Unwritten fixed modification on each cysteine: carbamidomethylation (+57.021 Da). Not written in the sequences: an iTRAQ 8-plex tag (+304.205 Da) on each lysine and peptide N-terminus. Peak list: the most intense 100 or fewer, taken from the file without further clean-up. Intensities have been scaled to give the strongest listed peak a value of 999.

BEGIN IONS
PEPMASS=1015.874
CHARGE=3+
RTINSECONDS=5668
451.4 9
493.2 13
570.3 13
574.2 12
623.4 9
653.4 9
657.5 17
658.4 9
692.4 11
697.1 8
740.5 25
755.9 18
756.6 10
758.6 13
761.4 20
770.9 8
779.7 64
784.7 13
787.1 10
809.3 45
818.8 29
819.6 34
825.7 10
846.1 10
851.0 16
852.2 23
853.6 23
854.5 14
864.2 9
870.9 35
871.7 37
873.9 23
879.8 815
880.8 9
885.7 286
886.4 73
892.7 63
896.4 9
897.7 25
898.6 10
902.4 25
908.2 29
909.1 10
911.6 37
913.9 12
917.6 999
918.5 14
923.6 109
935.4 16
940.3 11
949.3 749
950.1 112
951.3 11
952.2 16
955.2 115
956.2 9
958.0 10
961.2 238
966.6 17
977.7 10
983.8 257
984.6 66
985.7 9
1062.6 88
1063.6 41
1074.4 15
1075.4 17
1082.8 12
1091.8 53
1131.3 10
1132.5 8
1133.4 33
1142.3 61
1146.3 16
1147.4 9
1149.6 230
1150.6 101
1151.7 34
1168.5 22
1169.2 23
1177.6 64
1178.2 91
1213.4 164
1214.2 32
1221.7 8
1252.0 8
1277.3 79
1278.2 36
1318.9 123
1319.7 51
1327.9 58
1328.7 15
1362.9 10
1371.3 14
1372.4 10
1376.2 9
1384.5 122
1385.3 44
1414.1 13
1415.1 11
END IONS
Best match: M[Oxidation]KFDVFEDFISPTTAAQTLLF (prob. 0.99)
Modified residues: oxidation on M1
Termini: one end was not made by the enzyme
Peak identities: 1062.6 y(10), 1149.6 y(11), 949.3 b(10)²⁺, 1091.8 b(13)²⁺, 1142.3 b(14)²⁺, 1177.6 b(15)²⁺, 1213.4 b(16)²⁺, 1277.3 b(17)²⁺, 1327.9 b(18)²⁺, 1384.5 b(19)²⁺, 1318.9 b(18)-H2O²⁺, 1063.6 y(10)+i, 1150.6 y(11)+i

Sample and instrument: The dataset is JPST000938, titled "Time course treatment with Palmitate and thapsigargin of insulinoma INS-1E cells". Biological source: Rattus rattus. Sample details: material: INS-1E insulinoma cells; strain: INS-1E. Enzymatic digestion was performed using trypsin. Data were collected with CID fragmentation on LTQ Orbitrap Velos. Fragments were measured at unit resolution, so match them within 0.5 m/z.